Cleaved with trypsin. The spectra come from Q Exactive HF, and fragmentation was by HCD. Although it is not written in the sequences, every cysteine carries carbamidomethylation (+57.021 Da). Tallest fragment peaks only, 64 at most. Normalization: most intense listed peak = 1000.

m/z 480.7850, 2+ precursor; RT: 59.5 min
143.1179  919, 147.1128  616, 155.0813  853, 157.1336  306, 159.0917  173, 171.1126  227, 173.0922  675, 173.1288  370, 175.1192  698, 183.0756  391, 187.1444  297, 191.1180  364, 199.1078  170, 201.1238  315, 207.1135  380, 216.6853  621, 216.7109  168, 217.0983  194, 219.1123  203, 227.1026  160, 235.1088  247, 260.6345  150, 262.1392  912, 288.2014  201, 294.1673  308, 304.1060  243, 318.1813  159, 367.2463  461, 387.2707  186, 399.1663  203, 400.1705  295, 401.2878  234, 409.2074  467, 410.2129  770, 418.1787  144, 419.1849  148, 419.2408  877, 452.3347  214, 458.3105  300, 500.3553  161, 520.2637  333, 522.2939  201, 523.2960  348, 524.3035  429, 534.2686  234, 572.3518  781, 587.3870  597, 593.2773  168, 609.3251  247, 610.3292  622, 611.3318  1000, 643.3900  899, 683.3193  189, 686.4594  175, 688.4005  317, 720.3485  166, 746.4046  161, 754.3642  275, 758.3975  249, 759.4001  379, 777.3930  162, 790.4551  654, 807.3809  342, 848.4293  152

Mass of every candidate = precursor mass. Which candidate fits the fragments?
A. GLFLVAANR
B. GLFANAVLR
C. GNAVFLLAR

It's B: GLFANAVLR.

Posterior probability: 99%
Explained peaks: 175.1192 y1 | 288.2014 y2 | 387.2707 y3 | 458.3105 y4 | 572.3518 y5 | 643.3900 y6 | 790.4551 y7 | 171.1126 b2 | 318.1813 b3 | 143.1179 a2